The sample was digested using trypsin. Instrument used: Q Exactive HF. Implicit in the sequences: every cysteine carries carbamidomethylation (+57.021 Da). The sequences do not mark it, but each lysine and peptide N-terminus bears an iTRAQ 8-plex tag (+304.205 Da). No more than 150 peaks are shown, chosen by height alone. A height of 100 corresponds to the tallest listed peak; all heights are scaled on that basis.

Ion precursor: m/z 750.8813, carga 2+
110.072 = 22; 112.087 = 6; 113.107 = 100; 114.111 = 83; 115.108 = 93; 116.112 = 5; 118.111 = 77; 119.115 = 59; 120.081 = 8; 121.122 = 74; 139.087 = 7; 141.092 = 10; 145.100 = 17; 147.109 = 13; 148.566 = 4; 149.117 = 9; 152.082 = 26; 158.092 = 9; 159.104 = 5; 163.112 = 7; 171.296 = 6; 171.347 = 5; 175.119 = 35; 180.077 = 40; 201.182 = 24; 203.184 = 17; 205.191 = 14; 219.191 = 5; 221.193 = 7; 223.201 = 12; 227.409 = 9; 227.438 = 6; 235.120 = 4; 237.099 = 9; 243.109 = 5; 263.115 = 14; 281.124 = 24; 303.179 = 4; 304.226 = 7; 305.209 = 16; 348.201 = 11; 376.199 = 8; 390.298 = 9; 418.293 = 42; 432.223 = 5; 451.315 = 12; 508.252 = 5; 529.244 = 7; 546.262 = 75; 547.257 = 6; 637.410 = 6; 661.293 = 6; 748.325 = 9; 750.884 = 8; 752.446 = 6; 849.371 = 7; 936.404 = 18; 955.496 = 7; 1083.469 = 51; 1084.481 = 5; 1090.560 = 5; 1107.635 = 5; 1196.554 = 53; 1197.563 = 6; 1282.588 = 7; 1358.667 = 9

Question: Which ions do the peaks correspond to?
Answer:
Imm-R-NH3	112.087
reporter ion	113.107
reporter ion	114.111
reporter ion	115.108
reporter ion	116.112
reporter ion	118.111
reporter ion	119.115
reporter ion	121.122
y1-NH3+	158.092
y1+	175.119
int GGQ	243.109
a1+	390.298
b1+	418.293
y3+	432.223
y5-NH3+	529.244
y5+	546.262
y6+	661.293
y7+	748.325
prec++	750.884
y8+	849.371
y9+	936.404
b6+	955.496
y10+	1083.469
y10+ isotope	1084.481

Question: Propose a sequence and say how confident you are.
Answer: IFSTSN(deam)GGQER, probability 0.99

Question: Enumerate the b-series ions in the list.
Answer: b1 and b6.